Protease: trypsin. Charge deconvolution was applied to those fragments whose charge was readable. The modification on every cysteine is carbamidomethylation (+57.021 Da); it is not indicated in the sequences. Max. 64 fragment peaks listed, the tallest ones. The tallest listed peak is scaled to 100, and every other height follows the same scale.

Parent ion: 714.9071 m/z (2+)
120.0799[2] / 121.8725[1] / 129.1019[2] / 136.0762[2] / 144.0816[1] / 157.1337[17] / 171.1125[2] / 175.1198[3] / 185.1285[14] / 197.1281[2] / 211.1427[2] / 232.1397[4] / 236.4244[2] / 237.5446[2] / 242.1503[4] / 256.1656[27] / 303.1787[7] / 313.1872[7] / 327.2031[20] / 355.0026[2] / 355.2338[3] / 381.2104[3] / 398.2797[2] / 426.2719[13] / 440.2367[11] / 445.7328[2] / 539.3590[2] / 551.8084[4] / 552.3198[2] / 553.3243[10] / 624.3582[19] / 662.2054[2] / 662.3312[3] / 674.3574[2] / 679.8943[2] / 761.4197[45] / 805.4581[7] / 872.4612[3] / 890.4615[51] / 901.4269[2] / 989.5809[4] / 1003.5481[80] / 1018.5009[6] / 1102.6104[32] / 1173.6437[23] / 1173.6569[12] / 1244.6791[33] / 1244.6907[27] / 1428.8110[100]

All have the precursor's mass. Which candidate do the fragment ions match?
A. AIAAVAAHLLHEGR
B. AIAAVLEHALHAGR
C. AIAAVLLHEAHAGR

The answer is B. Matches among the b and y ions: 11 for A, 22 for B and 17 for C.

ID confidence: 0.99
Fragment ions: a2 (157.1337); internal-AV (171.1125); y1 (175.1198); b2 (185.1285); y2 (232.1397); internal-AAV (242.1503); b3 (256.1656); y3 (303.1787); b4 (327.2031); internal-IAAV (355.2338); y7²⁺ (381.2104); a5 (398.2797); b5 (426.2719); y4 (440.2367); y8²⁺ (445.7328); b6 (539.3590); y10²⁺ (551.8084); y5 (553.3243); y6 (624.3582); y7 (761.4197); b8 (805.4581); y8-H2O (872.4612); y8 (890.4615); b10 (989.5809); y9 (1003.5481); y10 (1102.6104); y11 (1173.6437); y12 (1244.6907); precursor (1428.8110)